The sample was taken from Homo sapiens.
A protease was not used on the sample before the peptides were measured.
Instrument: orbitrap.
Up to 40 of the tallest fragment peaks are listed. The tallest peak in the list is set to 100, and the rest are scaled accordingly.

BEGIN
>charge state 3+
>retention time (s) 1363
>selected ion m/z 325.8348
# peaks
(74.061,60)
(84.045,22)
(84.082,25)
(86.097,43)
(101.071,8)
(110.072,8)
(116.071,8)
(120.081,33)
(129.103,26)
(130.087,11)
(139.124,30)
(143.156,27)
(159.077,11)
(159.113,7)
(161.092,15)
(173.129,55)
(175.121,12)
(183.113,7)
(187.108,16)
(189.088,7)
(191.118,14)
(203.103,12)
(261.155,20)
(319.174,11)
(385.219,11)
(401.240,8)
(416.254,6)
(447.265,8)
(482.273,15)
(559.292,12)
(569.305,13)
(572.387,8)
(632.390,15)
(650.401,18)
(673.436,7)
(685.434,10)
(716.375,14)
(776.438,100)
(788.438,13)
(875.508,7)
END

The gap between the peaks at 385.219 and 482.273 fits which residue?
The peaks are 97.054 apart, matching proline (P) with residue mass 97.053.

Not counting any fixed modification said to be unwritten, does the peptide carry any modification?
No, none.

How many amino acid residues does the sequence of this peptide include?
Peptide length = 9 residues.

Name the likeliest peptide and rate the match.
TSAFSPHTK (99%)

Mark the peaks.
| m/z | ion |
|---|---|
| 74.061 | y1(2+) |
| 84.082 | immonium K-17 |
| 110.072 | immonium H |
| 116.071 | y2-17(2+) |
| 120.081 | immonium F |
| 129.103 | y1-18 |
| 130.087 | y1-17 |
| 161.092 | a2 |
| 189.088 | b2 |
| 385.219 | y3 |
| 482.273 | y4 |
| 569.305 | y5 |
| 716.375 | y6 |

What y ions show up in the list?
y1, y3, y4, y5 and y6.

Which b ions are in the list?
b2.

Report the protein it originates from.
D-3-phosphoglycerate dehydrogenase (PHGDH, O43175), residues 322 to 330.